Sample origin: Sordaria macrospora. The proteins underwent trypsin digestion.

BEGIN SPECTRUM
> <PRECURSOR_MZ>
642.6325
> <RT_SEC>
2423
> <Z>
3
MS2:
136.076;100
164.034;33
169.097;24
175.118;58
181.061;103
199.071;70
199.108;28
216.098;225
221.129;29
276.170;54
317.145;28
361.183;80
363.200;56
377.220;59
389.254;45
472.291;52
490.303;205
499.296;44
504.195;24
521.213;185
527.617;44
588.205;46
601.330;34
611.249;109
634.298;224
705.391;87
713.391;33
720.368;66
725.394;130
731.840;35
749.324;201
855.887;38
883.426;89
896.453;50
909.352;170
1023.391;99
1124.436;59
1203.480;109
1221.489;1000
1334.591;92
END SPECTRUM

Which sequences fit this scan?
SQTFKIPTNC[Carbamidomethyl]DLC[Carbamidomethyl]GER (0.99)

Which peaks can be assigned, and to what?
* 1221.489 = y10
* 216.098 = b2
* 634.298 = y5
* 490.303 = int(TFKI)
* 749.324 = y6
* 521.213 = y4
* 909.352 = y7
* 1203.480 = y10-H2O
* 611.249 = y10²⁺
* 1023.391 = y8
* 1334.591 = y11
* 705.391 = b6
* 361.183 = y3
* 199.071 = b2-NH3
* 1124.436 = y9
* 377.220 = int(TFK)
* 175.118 = y1
* 276.170 = int(FK)
* 588.205 = int(PTNC[Carbamidomethyl]D)
* 389.254 = int(FKI)
* 855.887 = y14²⁺
* 731.840 = y12²⁺
* 317.145 = b3
* 199.108 = int(PT)
* 504.195 = y4-NH3

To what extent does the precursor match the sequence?
Since the calculated m/z is 642.6330, the error works out to -0.8 ppm.

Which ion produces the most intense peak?
Ion y10 is the peak at m/z 1221.489: the last 10 residues (PTNCDLCGER), charge 1+.

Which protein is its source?
Protein BZZ1 (SMACR_03228, A0A8S8ZU97), residues 411 to 426.